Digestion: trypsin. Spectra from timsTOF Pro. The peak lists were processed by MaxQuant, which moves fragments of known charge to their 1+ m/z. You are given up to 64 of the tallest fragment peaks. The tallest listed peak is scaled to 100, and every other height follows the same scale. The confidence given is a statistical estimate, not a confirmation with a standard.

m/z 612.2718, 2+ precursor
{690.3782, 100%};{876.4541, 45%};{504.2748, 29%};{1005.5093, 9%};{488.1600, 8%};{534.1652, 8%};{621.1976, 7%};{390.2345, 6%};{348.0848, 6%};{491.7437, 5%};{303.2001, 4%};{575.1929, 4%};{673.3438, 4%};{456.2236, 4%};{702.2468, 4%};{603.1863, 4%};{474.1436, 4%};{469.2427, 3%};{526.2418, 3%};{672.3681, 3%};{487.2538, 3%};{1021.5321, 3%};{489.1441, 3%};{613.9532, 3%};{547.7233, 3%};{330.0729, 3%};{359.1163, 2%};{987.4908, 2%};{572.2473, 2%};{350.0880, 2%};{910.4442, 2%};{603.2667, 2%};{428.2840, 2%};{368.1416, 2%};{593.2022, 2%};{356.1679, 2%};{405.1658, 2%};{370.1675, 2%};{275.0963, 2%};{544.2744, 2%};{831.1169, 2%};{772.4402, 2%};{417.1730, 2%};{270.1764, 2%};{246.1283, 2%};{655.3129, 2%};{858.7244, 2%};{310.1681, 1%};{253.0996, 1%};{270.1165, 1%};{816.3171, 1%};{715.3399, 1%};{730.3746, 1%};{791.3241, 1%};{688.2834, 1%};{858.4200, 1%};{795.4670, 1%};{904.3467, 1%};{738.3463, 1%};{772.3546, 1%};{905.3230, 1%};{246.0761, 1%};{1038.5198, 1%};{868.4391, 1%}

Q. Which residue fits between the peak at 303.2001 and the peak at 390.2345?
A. That is a gap of 87.0344, so it matches serine (S) (residue mass 87.0320).

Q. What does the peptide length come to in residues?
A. Length: 11 residues.

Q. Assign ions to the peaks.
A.
303.20 → y3 +VGK
390.23 → y4 +S
504.27 → y5 +N
690.38 → y7 +SV
876.45 → y8 +W
1005.51 → y9 +E
348.08 → b3 +CDE
534.17 → b4 +W
621.20 → b5 +S
487.25 → y5-NH3
672.37 → y7-H2O
673.34 → y7-NH3
987.49 → y9-H2O
330.07 → b3-H2O
603.19 → b5-H2O
702.25 → b6-H2O
593.20 → a5
603.27 → prec-H2O 2+

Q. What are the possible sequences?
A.
1. CDEWSVNSVGK [0.99]

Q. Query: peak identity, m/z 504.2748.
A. The signal at m/z 504.2748 is annotated y5: the last 5 residues (NSVGK), charge 1+.